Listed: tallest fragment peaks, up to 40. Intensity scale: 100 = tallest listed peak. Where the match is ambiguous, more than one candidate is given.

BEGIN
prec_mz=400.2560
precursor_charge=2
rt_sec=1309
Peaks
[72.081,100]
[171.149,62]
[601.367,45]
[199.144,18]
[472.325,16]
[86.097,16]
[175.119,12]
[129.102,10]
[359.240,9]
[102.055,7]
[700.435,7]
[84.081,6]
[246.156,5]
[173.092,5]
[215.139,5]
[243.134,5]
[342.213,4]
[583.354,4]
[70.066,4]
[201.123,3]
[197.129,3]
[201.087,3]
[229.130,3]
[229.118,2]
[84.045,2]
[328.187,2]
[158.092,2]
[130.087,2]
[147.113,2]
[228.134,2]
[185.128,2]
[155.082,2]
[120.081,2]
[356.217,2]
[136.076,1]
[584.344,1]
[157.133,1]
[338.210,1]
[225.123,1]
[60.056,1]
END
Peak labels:
175.12 y1 +R
246.16 y2 +A
359.24 y3 +L
472.33 y4 +I
601.37 y5 +E
700.44 y6 +V
199.14 b2 +VV
328.19 b3 +E
158.09 y1-NH3
229.13 y2-NH3
342.21 y3-NH3
583.35 y5-H2O
584.34 y5-NH3
171.15 a2
157.13 internal-LA-CO
185.13 internal-LA
201.12 internal-VE-CO
215.14 internal-EI-CO
225.12 internal-EI-H2O
229.12 internal-VE
243.13 internal-EI
338.21 internal-EIL-H2O
356.22 internal-EIL
72.08 imm. V
84.05 imm. E-H2O
86.10 imm. L/I
102.06 imm. E
Peptide: VVEILAR
Confidence: 99%
Other possibilities: -
Chemical formula: C36H66N10O10 | Matched intensity: 89% | Bond coverage: 6 of 6 | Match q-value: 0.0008 | Species: Pseudoramibacter alactolyticus | Neutral mass: 798.497 Da

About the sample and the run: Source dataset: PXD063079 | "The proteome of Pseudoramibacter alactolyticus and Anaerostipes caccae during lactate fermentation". Species listed for the study: Anaerostipes caccae and Pseudoramibacter alactolyticus. The sample: material: cells; time: mid-exponential phase. Protein digestion was performed with trypsin. For these measurements the instrument was Q Exactive and fragmentation was done by HCD.